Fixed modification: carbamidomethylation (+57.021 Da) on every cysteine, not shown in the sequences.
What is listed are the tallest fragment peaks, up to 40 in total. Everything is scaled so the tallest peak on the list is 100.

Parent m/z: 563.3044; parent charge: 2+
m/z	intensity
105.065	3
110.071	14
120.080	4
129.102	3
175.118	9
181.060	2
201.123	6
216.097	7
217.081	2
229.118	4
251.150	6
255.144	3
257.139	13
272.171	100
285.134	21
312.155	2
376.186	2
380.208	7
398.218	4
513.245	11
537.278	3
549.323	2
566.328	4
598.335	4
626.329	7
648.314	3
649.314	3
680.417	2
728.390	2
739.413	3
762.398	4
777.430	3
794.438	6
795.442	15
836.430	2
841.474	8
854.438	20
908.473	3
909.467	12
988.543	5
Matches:
* HFLDIIDPR, probability 0.99
PTMs: none
Elemental formula: C52H80N14O14
Monoisotopic mass: 1124.5978 Da
Precursor error: -3.2 ppm
Matched intensity: 74%
Bonds covered: 8 of 8
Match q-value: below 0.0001
Protein: Sideroflexin-5 (SFXN5, Q8TD22)
Position in protein: 43-51
Measured neutral mass: 1124.594 Da
Residues the ladder does not order: none
Peak annotations: 175.118: y1 | 272.171: y2 | 728.390: y6 | 841.474: y7 | 988.543: y8 | 285.134: b2 | 398.218: b3 | 513.245: b4 | 626.329: b5 | 739.413: b6 | 854.438: b7 | 255.144: y2-NH3 | 380.208: b3-H2O | 836.430: b7-H2O | 257.139: a2 | 598.335: a5 | 201.123: internal LD-CO | 229.118: internal LD | 376.186: internal FLD | 110.071: immonium H | 120.080: immonium F

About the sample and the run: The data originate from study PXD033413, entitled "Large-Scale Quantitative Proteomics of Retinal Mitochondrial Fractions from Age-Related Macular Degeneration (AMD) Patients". The sample was obtained from Homo sapiens. Conditions of this sample: material: retinal pigment epithelium, organelle-enriched fraction; clinical group: early AMD (Minnesota Grading System stage 2). Proteins were digested with trypsin. What were the spectra measured on? Orbitrap Fusion Lumos.